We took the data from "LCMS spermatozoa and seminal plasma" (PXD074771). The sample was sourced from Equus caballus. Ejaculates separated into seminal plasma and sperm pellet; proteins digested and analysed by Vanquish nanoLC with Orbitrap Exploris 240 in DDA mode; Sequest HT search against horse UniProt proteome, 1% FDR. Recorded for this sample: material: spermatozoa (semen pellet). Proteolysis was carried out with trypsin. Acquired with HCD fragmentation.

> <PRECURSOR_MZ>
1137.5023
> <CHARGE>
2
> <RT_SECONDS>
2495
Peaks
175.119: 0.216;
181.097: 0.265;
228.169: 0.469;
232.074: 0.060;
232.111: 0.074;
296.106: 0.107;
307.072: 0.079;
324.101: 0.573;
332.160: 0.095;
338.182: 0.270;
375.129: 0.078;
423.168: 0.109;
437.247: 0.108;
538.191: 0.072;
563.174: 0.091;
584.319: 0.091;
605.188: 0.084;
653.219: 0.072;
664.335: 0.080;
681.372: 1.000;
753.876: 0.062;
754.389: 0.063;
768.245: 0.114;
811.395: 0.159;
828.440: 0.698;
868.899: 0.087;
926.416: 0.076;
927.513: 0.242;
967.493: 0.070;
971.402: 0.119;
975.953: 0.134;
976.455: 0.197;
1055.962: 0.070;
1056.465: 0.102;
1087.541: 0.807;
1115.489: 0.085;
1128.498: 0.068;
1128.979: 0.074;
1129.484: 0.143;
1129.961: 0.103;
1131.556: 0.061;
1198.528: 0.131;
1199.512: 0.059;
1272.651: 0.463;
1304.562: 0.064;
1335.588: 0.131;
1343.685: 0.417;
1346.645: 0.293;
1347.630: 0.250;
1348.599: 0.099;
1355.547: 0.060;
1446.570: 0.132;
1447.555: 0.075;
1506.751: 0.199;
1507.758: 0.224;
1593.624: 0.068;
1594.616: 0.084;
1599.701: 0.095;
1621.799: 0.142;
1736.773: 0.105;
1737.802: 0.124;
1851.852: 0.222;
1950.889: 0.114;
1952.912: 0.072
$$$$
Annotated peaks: 175.119: y1, 296.106: a2, 324.101: b2, 338.182: y2, 375.129: internal C[Carbamidomethyl]VD, 423.168: b3, 437.247: y3, 538.191: b4, 584.319: y4, 653.219: b5, 664.335: y5-NH3, 681.372: y5, 753.876: y11²⁺, 768.245: b6, 811.395: y12²⁺, 828.440: y6, 868.899: y13²⁺, 926.416: y14²⁺, 927.513: y7, 975.953: y15²⁺, 976.455: y15²⁺ 13C, 1055.962: y16²⁺, 1056.465: y16²⁺ 13C, 1087.541: y8, 1128.498: parent-H2O²⁺, 1128.979: parent-NH3²⁺, 1129.484: parent-NH3²⁺ 13C, 1272.651: y9, 1343.685: y10, 1446.570: b11, 1506.751: y11, 1507.758: y11 13C, 1593.624: b12, 1594.616: b12 13C, 1621.799: y12, 1851.852: y14, 1950.889: y15
Proposed peptide: YC[Carbamidomethyl]VDDDYAK[Carbamidomethyl]C[Carbamidomethyl]VFPFVYR
Assignment confidence: probable
Molecular formula: C104H144N24O30S2
Theoretical neutral mass: 2272.9922 Da
Error: -0.9 ppm
Intensity explained: 71%
Bonds covered: 16 of 16
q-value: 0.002
Observed mass: 2272.990 Da